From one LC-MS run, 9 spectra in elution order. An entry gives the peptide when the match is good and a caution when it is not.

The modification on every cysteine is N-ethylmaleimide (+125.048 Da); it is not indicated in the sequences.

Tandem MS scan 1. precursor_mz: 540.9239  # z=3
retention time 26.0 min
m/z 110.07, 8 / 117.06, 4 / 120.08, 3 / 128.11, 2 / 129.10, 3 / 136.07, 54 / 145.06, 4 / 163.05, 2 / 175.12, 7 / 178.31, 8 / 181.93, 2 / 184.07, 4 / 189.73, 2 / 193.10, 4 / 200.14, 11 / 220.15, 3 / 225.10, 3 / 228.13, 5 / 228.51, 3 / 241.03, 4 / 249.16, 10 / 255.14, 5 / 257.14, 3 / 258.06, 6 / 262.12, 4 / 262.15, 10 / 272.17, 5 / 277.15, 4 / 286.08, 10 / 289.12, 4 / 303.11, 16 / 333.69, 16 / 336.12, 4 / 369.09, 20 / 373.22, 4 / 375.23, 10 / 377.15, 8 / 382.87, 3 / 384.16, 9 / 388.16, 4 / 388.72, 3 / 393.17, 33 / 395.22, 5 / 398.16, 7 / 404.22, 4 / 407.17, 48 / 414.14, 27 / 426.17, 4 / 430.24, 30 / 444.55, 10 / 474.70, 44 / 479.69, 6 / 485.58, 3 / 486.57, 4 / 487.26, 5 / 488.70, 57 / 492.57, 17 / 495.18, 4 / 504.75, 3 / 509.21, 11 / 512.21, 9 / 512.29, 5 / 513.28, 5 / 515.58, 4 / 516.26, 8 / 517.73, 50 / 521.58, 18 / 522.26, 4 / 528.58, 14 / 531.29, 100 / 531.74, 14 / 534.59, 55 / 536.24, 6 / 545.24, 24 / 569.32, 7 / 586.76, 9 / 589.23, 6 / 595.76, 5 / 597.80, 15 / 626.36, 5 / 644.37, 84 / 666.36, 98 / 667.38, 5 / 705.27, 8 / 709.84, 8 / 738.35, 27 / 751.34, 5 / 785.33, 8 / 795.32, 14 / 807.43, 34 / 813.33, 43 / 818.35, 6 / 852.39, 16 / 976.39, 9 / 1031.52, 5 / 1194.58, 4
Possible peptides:
#1 GSGSHYSHYLTGTPR selected as M+1	99%
Formula: C70H102N22O23 | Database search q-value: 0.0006
Annotation: 110.07 = imm H; 117.06 = a2; 136.07 = imm Y; 145.06 = b2; 175.12 = y1; 184.07 = b3-H2O; 225.10 = internal SH; 249.16 = internal YL-CO; 255.14 = y2-NH3; 257.14 = y5-H2O 2+; 272.17 = y2; 277.15 = internal YL; 289.12 = b4; 373.22 = y3; 395.22 = y7-H2O 2+; 398.16 = b8-H2O 2+; 404.22 = y7 2+; 407.17 = b8 2+; 426.17 = b5; 430.24 = y4; 479.69 = b9-H2O 2+; 488.70 = b9 2+; 492.57 = y13 3+; 513.28 = y5-H2O; 516.26 = y9 2+; 521.58 = y14 3+; 531.29 = y5; 534.59 = precursor-H2O 3+; 536.24 = b10-H2O 2+; 545.24 = b10 2+; 586.76 = b11-H2O 2+; 589.23 = b6; 595.76 = b11 2+; 597.80 = y10 2+; 626.36 = y6-H2O; 644.37 = y6; 709.84 = y12 2+; 738.35 = y13 2+; 785.33 = a8; 795.32 = b8-H2O; 807.43 = y7; 813.33 = b8; 976.39 = b9; 1031.52 = y9; 1194.58 = y10

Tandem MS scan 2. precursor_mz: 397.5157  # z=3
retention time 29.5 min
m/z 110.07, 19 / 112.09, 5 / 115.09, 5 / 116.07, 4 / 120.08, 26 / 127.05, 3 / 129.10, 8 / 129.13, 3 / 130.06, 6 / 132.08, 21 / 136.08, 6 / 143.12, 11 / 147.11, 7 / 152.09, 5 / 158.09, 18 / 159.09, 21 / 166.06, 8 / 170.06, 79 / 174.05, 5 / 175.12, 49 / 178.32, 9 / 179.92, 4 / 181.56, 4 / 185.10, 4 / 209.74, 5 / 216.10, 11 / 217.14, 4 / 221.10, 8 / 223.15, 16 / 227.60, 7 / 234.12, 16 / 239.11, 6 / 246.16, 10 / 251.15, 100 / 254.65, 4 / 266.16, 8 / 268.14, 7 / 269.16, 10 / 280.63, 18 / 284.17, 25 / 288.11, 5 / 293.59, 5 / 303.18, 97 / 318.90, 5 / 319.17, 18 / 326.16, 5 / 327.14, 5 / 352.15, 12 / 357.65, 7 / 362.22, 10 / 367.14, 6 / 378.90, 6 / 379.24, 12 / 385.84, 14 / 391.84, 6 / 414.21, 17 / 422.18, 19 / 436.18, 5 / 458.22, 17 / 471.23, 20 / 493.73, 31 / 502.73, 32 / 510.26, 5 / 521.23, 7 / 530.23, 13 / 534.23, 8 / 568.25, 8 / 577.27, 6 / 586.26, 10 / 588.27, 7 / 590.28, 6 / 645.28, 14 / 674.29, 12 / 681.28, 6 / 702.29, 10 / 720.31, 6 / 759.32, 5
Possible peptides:
#1 WRDFDGE[-18.0106]GAR	80%
#2 WRDFD[-18.0106]GEGAR	5%
Too few site-determining ions to place the modification firmly.
Annotation (top candidate): 112.09 = imm R-NH3; 120.08 = imm F; 152.09 = y3 2+; 158.09 = y1-NH3; 159.09 = imm W; 175.12 = y1; 221.10 = b3-NH3 2+; 227.60 = y5-NH3 2+; 246.16 = y2; 303.18 = y3; 326.16 = b2-NH3; 352.15 = b5-NH3 2+; 391.84 = precursor-NH3 3+; 414.21 = y4; 436.18 = b7-NH3 2+; 458.22 = b3; 471.23 = y5; 493.73 = y9-H2O 2+; 502.73 = y9 2+; 534.23 = internal RDFD; 568.25 = y6-H2O; 586.26 = y6; 588.27 = b4-NH3; 702.29 = b5-H2O; 720.31 = b5; 759.32 = b6-H2O

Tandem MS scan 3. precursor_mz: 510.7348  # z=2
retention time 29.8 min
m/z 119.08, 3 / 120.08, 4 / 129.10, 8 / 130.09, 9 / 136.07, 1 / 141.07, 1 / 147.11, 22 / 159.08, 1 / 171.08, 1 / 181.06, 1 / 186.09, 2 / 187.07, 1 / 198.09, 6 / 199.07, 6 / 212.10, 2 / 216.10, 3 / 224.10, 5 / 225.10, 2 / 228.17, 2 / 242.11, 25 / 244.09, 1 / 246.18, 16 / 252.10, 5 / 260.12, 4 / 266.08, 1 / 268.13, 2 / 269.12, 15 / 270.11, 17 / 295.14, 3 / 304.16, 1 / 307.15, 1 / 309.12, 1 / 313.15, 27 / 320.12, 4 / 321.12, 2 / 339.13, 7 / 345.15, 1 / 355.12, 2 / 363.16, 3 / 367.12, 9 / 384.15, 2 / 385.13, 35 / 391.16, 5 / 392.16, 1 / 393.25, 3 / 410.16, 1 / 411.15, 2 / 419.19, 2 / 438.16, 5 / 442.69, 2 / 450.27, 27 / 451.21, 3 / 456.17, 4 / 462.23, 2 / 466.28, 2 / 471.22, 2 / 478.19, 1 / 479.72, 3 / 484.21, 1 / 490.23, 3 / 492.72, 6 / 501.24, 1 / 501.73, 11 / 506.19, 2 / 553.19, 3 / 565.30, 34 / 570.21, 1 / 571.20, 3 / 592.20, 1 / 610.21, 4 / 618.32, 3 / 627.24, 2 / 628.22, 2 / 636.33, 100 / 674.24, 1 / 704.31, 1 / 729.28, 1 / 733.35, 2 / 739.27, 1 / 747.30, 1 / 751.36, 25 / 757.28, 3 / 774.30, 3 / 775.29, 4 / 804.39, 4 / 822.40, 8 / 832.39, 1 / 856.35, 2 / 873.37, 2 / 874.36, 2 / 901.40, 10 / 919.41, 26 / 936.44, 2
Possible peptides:
#1 TN[-17.0265]ADADGFVK	75%
Annotation: 120.08 = imm F; 129.10 = y1-H2O; 130.09 = y1-NH3; 147.11 = y1; 159.08 = internal AD-CO; 171.08 = a2; 181.06 = b2-H2O; 187.07 = internal AD; 199.07 = b2; 228.17 = y2-H2O; 242.11 = a3; 244.09 = internal ADG; 246.18 = y2; 252.10 = b3-H2O; 270.11 = b3; 304.16 = internal GFV; 320.12 = internal DGF; 355.12 = internal N[-17.0265]ADA; 367.12 = b4-H2O; 385.13 = b4; 391.16 = internal ADGF; 393.25 = y3; 419.19 = internal DGFV; 438.16 = b5-H2O; 450.27 = y4; 451.21 = y9-H2O 2+; 456.17 = b5; 501.73 = precursor-H2O 2+; 553.19 = b6-H2O; 565.30 = y5; 571.20 = b6; 610.21 = b7-H2O; 618.32 = y6-H2O; 628.22 = b7; 636.33 = y6; 733.35 = y7-H2O; 747.30 = a8; 751.36 = y7; 757.28 = b8-H2O; 775.29 = b8; 804.39 = y8-H2O; 822.40 = y8; 856.35 = b9-H2O; 874.36 = b9; 901.40 = y9-H2O; 919.41 = y9

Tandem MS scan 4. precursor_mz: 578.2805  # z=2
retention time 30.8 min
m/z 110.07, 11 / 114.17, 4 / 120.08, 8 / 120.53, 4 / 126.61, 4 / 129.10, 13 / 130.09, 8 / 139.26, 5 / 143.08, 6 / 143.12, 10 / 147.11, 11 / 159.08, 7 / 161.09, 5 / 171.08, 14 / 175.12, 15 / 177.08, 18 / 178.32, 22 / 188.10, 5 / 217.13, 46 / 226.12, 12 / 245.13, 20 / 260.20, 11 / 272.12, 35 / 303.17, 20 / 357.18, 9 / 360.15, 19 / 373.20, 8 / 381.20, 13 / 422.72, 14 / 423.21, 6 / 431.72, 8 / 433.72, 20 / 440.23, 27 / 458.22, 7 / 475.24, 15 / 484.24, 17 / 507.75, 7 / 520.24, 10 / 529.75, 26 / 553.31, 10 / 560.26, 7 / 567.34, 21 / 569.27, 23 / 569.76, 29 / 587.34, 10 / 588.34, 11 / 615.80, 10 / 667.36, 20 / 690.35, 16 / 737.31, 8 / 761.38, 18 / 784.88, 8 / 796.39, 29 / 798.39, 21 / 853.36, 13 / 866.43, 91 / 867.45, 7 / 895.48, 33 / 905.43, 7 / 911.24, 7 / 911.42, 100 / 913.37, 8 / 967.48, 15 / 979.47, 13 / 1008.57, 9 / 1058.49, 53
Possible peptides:
#1 PFDENLHQR	99%
Formula: C50H74N16O16 | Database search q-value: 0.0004
Annotation: 110.07 = imm H; 120.08 = imm F; 175.12 = y1; 217.13 = a2; 245.13 = b2; 303.17 = y2; 360.15 = b3; 440.23 = y3; 529.75 = y8 2+; 553.31 = y4; 569.27 = precursor-H2O 2+; 569.76 = precursor-NH3 2+; 667.36 = y5; 796.39 = y6; 911.42 = y7; 1058.49 = y8

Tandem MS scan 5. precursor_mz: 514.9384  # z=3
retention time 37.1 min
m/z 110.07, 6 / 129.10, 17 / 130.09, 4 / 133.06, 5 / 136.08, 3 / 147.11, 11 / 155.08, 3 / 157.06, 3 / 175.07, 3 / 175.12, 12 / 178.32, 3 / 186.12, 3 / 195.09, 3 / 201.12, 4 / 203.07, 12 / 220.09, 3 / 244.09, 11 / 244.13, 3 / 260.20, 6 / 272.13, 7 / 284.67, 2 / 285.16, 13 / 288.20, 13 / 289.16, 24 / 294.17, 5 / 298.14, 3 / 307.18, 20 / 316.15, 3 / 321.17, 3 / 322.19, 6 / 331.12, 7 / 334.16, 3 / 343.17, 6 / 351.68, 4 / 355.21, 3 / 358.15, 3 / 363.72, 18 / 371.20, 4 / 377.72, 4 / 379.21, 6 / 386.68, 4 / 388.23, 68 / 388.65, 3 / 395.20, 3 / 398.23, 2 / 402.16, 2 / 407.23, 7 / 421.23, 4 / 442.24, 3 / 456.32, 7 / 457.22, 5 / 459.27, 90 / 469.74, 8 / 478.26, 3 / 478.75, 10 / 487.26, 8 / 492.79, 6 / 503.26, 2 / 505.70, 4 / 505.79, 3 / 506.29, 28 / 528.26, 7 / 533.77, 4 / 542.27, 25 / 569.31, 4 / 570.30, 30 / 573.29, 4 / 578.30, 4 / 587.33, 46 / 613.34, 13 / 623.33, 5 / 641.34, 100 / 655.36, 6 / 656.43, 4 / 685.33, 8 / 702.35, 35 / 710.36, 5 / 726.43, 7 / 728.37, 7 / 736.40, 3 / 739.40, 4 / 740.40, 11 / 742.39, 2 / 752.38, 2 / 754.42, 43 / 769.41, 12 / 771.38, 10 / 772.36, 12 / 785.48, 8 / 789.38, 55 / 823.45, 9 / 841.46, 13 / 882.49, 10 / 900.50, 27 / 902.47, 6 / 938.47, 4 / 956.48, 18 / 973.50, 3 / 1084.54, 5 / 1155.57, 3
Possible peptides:
#1 LAHGYVLSDQAVNR	99%
Formula: C67H107N21O21 | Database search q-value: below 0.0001
Annotation: 110.07 = imm H; 136.08 = imm Y; 175.07 = internal SD-CO; 175.12 = y1; 195.09 = internal HG; 201.12 = internal LS; 203.07 = internal SD; 244.09 = internal DQ; 272.13 = y2-NH3; 289.16 = y2; 294.17 = y5 2+; 298.14 = internal LSD-H2O; 316.15 = internal LSD; 321.17 = b6 2+; 322.19 = b3; 331.12 = internal SDQ; 343.17 = y6-NH3 2+; 351.68 = y6 2+; 358.15 = internal HGY; 371.20 = y3-NH3; 377.72 = b7 2+; 379.21 = b4; 386.68 = y7-NH3 2+; 388.23 = y3; 395.20 = y7 2+; 402.16 = internal SDQA; 421.23 = b8 2+; 442.24 = y4-NH3; 457.22 = internal HGYV; 459.27 = y4; 469.74 = b9-H2O 2+; 478.75 = b9 2+; 533.77 = b10-H2O 2+; 542.27 = b5; 570.30 = y5-NH3; 578.30 = b11 2+; 587.33 = y5; 613.34 = a6; 623.33 = b6-H2O; 641.34 = b6; 685.33 = y6-NH3; 702.35 = y6; 726.43 = a7; 754.42 = b7; 771.38 = y7-H2O; 772.36 = y7-NH3; 789.38 = y7; 823.45 = b8-H2O; 841.46 = b8; 902.47 = y8; 938.47 = b9-H2O; 956.48 = b9; 1084.54 = b10

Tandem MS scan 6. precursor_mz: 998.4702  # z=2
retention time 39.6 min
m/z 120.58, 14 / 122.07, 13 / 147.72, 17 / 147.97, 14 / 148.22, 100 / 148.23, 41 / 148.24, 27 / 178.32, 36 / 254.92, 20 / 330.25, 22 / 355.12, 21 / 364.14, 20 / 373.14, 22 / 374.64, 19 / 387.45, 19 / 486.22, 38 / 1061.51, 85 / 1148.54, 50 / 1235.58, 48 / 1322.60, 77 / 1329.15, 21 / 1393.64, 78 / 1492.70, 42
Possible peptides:
#1 SDSTIVASSSPSDSGLSSSPK	90%
Formula: C80H134N22O37 | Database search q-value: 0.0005
Annotation: 373.14 = b4-H2O; 486.22 = b5-H2O; 1061.51 = y11; 1148.54 = y12; 1235.58 = y13; 1322.60 = y14; 1393.64 = y15; 1492.70 = y16

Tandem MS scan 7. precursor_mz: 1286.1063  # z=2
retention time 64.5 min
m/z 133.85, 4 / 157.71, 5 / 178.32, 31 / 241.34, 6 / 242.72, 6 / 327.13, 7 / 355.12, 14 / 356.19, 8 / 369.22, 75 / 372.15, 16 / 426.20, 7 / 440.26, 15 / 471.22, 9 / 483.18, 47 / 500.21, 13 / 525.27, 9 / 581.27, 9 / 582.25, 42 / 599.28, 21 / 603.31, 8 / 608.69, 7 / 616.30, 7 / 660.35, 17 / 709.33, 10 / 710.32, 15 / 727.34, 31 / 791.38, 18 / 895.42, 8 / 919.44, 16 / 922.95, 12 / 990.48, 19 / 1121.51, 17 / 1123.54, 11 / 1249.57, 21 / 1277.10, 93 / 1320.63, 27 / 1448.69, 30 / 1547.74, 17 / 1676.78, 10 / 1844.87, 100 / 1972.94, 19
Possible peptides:
#1 QN[+0.9840]GAQVQPAEVQAQMAQMGYAPPR	99%
Formula: C108H171N33O36S2
Annotation: 355.12 = b4-NH3; 369.22 = y3; 372.15 = b4; 426.20 = internal QPAE; 440.26 = y4; 483.18 = b5-NH3; 500.21 = b5; 525.27 = internal PAEVQ; 581.27 = b6-H2O; 582.25 = b6-NH3; 599.28 = b6; 603.31 = y5; 660.35 = y6; 709.33 = b7-H2O; 710.32 = b7-NH3; 727.34 = b7; 791.38 = y7; 895.42 = b9; 919.44 = y8; 922.95 = y17 2+; 990.48 = y9; 1121.51 = y10; 1123.54 = b11; 1249.57 = y11; 1277.10 = precursor-H2O 2+; 1320.63 = y12; 1448.69 = y13; 1547.74 = y14; 1676.78 = y15; 1844.87 = y17; 1972.94 = y18

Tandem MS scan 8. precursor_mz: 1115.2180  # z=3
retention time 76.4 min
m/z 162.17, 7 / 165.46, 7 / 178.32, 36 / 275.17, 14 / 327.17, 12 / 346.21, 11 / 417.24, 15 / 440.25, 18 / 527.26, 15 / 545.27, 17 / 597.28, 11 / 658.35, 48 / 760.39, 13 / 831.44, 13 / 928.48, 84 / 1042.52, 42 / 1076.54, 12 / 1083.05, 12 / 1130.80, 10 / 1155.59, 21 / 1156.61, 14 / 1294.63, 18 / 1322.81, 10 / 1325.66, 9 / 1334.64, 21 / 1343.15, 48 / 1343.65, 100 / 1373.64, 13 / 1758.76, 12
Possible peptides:
#1 FAPASALPPPSFAPNGASTSTSMLNPANSAAAAGAK selected as M+1	90%
Formula: C146H228N40O48S | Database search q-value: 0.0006
Annotation: 275.17 = y3; 346.21 = y4; 417.24 = y5; 440.25 = internal PASAL; 527.26 = b6-H2O; 545.27 = b6; 658.35 = b7; 760.39 = y9; 928.48 = y11; 1042.52 = y12; 1334.64 = y29-NH3 2+; 1343.15 = y29 2+; 1343.65 = y29 2+ isotope

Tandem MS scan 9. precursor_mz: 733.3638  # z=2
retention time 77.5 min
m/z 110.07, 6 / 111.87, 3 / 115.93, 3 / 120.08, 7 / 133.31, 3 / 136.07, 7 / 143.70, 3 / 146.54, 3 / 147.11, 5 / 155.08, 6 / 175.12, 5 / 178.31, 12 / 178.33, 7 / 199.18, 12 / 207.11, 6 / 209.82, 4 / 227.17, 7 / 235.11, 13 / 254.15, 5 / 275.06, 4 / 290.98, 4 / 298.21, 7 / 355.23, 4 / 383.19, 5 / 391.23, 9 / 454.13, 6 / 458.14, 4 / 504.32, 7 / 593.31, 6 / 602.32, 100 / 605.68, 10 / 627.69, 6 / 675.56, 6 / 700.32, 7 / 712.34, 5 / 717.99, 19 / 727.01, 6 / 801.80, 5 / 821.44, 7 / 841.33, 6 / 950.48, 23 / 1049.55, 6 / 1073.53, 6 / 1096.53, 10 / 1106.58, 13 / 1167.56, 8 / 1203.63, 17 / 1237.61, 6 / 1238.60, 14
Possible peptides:
#1 DFPGVETTDLPFK	99%
Formula: C68H100N14O22 | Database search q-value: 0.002
Annotation: 120.08 = imm F; 147.11 = y1; 155.08 = internal PG; 235.11 = a2; 254.15 = internal PGV; 383.19 = internal PGVE; 391.23 = y3; 504.32 = y4; 593.31 = y11-H2O 2+; 602.32 = y11 2+; 821.44 = y7; 950.48 = y8; 1049.55 = y9; 1106.58 = y10; 1203.63 = y11

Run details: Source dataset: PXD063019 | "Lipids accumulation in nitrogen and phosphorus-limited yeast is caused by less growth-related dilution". Species in the dataset: Yarrowia lipolytica and Rhodotorula toruloides. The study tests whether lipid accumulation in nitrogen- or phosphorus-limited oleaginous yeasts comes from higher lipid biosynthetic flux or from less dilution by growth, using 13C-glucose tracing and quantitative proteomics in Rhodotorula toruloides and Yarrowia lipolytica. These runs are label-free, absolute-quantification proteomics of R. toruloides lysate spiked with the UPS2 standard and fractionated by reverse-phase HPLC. The sample: strain: IFO0880; material: cells; method: label-free data-dependent acquisition, Orbitrap Fusion Lumos. enzyme=trypsin. How were the ions fragmented? By HCD.